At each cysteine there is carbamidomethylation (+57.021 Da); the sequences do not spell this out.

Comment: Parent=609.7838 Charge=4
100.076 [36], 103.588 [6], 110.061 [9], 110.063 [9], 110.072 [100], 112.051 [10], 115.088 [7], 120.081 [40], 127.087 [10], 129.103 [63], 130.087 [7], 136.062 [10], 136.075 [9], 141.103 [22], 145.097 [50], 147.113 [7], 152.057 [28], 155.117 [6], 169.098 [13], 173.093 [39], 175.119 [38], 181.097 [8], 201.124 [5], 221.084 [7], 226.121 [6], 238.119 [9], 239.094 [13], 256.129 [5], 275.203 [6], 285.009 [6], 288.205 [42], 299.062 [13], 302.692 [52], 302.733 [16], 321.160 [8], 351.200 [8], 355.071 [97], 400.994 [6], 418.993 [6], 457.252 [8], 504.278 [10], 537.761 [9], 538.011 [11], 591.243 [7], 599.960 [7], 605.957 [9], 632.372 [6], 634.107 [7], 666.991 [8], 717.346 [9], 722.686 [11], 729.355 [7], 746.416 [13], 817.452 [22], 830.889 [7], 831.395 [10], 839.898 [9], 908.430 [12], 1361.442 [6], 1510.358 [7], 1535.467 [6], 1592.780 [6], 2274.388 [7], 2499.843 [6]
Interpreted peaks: H immonium (110.072), a2+ (145.097), b2+ (173.093), y1+ (175.119), y2+ (288.205), y4+ (504.278), y16+++ (605.957), y5+ (632.372), y6+ (746.416), y7+ (817.452), y15-H2O++ (830.889), y15-H2O++ M+1 (831.395), y15++ (839.898), y16++ (908.430)
Interpretation: ATPAS(+79.97)LHGEEHTNGHANKSELR
Posterior probability: 0.75
Competing matches: AT(+79.97)PASLHGEEHTNGHANKSELR, 0.10
Protein match: Reticulon-like protein (NCU06361, V5ING7)
Residues: 276-297

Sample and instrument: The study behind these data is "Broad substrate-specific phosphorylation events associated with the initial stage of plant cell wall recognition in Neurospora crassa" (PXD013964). Sample from Neurospora crassa. Experimental condition: strain: FGSC 2489; genotype: wild type; medium: Vogel's salts, pre-grown on 2% sucrose; treatment: D-galacturonic acid + L-rhamnose; dose: 1 mM each; time: 2 minute; extract: IMAC phosphopeptide enrichment. Proteins were proteolysed with trypsin. The measurements were made on Q Exactive.